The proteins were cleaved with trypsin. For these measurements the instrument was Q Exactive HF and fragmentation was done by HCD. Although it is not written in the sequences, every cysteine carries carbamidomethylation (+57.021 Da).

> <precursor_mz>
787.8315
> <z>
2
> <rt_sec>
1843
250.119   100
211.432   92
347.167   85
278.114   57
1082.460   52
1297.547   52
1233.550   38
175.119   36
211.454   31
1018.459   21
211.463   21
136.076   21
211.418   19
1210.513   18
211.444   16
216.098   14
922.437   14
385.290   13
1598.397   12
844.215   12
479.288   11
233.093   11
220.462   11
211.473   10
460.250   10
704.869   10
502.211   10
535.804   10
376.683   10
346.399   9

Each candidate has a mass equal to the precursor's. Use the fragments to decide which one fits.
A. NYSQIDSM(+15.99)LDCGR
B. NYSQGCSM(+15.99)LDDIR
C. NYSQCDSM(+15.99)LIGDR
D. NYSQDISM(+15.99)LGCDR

Option C. The b and y ions that match come to 5 for A, 5 for B, 8 for C and 5 for D.

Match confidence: high, 99%
Annotation: y1 +R = 175.119 | y3 +GD = 347.167 | y4 +I = 460.250 | y8 = 922.437 | y9 +C = 1082.460 | y10 +Q = 1210.513 | y11 +S = 1297.547 | b2 +NY = 278.114 | y9-64 = 1018.459 | y11-64 = 1233.550 | a2 = 250.119 | int SQ = 216.098 | Y immonium = 136.076